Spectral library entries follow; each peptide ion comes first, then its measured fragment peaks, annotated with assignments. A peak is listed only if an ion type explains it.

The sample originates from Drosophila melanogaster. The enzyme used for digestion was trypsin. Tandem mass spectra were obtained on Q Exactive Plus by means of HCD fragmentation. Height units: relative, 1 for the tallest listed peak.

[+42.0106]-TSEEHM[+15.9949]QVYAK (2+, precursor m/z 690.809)
1216.489:0.07 [b10-H2O]
1150.510:0.12 [y9]
1021.479:0.07 [y8]
1000.397:0.09 [b8]
901.340:0.09 [b7]
892.433:0.13 [y7]
828.439:0.09 [y7-CH4SO]
681.804:1.00 [parent-H2O++]
658.809:0.37 [parent-CH4SO++]
626.240:0.06 [b5]
619.281:0.08 [y10++]
566.760:0.06 [y9-H2O++]
502.236:0.09 [y8-H2O++]
446.720:0.09 [y7++]
381.213:0.21 [y3]
218.150:0.21 [y2]
213.087:0.19 [b2-H2O]
147.113:0.23 [y1]
136.076:0.06 [Imm-Y]
130.087:0.10 [y1-NH3]
129.103:0.17 [y1-H2O]
110.072:0.08 [Imm-H]
Conf.: fairly confident, 85%

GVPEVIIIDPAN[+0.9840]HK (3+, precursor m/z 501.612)
1021.566:0.07 [y9]
908.487:0.13 [y8]
795.402:0.16 [y7]
682.316:0.23 [y6]
567.289:0.61 [y5]
552.339:0.40 [int PEVII]
439.255:0.37 [int PEVI]
326.171:0.41 [int VPE]
284.172:0.19 [y2]
284.148:0.28 [y5++]
254.150:0.08 [b3]
157.097:0.15 [b2]
147.113:0.15 [y1]
130.086:0.11 [y1-NH3]
129.102:1.00 [a2]
110.072:0.22 [Imm-H]
Conf.: fairly confident, 95%